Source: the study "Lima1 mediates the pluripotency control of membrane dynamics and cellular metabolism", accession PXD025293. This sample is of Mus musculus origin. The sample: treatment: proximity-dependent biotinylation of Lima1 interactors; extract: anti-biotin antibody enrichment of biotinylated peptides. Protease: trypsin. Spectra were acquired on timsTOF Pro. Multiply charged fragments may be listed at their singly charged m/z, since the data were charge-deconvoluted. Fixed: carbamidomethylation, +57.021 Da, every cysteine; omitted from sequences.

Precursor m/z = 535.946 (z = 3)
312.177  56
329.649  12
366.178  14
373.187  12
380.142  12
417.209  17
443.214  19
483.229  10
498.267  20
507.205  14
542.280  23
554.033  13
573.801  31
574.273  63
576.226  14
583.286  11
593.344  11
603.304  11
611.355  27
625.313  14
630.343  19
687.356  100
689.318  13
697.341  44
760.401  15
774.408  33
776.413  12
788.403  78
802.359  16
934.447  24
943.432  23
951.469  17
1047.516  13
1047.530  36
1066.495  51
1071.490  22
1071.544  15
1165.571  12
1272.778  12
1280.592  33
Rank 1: LVLDVDYTLFDHR (confidence 0.99)
Modifications: none
Calculated monoisotopic mass: 1604.8199 Da
Explained intensity: 51%
Backbone bonds with an ion: 9 of 12
Protein match: Ubiquitin-like domain-containing CTD phosphatase 1 (Ublcp1, Q8BGR9)
Measured neutral mass: 1604.816 Da
Termini: one end was not made by the enzyme
Order not fixed by the main ion series: L1-V2, F10-D11, H12-R13
Peak identities: 312.177 = y2; 443.214 = int LDVD; 574.273 = y4; 583.286 = y9²⁺; 687.356 = y5; 697.341 = y11²⁺; 788.403 = y6; 934.447 = y7-NH3; 951.469 = y7; 1066.495 = y8; 1165.571 = y9; 1280.592 = y10